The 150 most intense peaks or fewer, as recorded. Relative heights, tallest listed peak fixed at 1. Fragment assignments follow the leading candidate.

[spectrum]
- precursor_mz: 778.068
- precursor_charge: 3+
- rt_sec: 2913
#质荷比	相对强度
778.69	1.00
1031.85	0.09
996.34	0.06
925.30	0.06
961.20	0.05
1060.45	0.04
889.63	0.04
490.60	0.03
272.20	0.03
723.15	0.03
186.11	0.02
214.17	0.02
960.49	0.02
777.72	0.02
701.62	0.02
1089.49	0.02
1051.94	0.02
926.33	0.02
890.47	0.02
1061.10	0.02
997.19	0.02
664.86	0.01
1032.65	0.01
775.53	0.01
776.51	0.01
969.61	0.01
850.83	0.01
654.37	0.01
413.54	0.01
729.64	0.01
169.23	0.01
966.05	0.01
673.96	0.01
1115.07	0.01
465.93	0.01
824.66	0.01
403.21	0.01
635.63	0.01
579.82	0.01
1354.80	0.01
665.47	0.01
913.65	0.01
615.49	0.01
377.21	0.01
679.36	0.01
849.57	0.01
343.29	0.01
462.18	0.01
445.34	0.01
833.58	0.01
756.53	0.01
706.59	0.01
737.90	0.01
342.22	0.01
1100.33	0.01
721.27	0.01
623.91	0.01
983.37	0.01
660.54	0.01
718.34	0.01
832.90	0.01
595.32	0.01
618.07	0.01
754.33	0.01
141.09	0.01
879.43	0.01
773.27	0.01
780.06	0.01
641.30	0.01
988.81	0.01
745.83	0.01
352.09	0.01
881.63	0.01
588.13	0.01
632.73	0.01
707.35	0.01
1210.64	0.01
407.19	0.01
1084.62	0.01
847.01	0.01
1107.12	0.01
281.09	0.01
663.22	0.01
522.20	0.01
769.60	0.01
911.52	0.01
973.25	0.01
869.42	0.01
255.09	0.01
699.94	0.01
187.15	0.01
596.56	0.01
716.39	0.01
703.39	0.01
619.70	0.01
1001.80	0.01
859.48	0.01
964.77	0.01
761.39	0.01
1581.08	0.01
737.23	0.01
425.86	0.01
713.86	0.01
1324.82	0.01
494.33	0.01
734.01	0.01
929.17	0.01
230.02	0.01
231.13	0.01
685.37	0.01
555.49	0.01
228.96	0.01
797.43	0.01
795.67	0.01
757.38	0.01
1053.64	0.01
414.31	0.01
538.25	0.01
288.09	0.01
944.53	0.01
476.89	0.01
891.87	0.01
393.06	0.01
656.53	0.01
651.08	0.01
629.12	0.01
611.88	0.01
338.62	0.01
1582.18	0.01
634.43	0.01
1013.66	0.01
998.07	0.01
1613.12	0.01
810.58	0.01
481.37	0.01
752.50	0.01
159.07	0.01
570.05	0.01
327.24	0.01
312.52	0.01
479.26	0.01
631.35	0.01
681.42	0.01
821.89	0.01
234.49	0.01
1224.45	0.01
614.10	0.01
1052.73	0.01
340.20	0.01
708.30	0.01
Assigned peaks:
| m/z | ion |
|---|---|
| 159.07 | W immonium |
| 186.11 | a2 |
| 214.17 | b2 |
| 272.20 | y2 |
| 342.22 | b3 |
| 595.32 | y5 |
| 654.37 | y11^2 |
| 775.53 | y13^2 |
| 879.43 | b9-H2O |
| 889.63 | y15^2 |
| 925.30 | y16^2 |
| 960.49 | y17^2 |
| 996.34 | y18^2 |
| 1060.45 | y19^2 |
Suggested sequence: NVQAAALDNQGRLWTVEHGPR, 99%
Calculated mass: 2331.1832 Da | Intensity explained: 14% | Bonds covered: 9 of 20 | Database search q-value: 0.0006 | Order not fixed by the main ion series: N1-V2, L7-D8, N9-Q10, G11-V16, E17-G19, P20-R21

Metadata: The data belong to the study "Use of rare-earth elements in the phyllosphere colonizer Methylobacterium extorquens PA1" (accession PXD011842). Sample from Methylorubrum extorquens PA1. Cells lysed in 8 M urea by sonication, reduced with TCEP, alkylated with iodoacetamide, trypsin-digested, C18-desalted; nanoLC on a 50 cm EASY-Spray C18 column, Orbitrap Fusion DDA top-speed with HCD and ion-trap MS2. Sample conditions: strain: PA1; material: bacterial cells; setting: in planta (Arabidopsis thaliana phyllosphere). enzyme=trypsin. The peptide ions were fragmented by HCD; the mass spectrometer was Orbitrap Fusion. Low-resolution MS/MS; allow 0.5 m/z on fragment masses.